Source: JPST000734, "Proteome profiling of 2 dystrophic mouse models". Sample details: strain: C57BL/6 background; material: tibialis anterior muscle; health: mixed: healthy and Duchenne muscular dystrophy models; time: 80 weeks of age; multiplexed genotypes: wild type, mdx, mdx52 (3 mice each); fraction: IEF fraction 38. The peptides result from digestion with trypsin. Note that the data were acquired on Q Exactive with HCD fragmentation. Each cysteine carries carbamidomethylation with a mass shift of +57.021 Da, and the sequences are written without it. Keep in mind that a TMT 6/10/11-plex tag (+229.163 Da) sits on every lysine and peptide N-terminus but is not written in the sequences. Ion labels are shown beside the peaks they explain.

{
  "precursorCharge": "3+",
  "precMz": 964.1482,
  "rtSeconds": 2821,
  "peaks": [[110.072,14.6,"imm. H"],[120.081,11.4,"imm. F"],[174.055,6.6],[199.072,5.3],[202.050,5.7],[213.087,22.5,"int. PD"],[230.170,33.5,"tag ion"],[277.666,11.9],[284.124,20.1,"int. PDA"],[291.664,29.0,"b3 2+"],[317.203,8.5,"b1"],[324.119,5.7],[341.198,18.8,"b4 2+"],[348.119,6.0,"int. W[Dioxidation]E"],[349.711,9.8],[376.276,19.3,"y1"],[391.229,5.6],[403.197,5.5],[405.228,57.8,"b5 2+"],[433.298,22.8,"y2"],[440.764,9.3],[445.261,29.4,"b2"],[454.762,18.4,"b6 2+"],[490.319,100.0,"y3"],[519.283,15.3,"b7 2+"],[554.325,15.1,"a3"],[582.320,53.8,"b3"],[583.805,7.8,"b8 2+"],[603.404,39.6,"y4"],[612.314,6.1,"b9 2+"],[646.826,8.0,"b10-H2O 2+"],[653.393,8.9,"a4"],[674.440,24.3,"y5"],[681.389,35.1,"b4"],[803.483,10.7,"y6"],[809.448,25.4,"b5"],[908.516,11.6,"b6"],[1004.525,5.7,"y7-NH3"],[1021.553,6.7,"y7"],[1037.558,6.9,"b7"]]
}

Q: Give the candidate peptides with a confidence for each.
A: SQHVQVEEGSEPDAFW[Dioxidation]EALGGK [90%]

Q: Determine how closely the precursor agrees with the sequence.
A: The expected m/z is 964.1468, making the error +1.4 ppm.

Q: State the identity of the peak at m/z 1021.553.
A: The signal at m/z 1021.553 corresponds to y7, namely the last 7 residues (WEALGGK), charge 1+.

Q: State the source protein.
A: Gelsolin (Gsn, P13020), residues 625 to 646.

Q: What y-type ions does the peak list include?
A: y1, y2, y3, y4, y5, y6 and y7.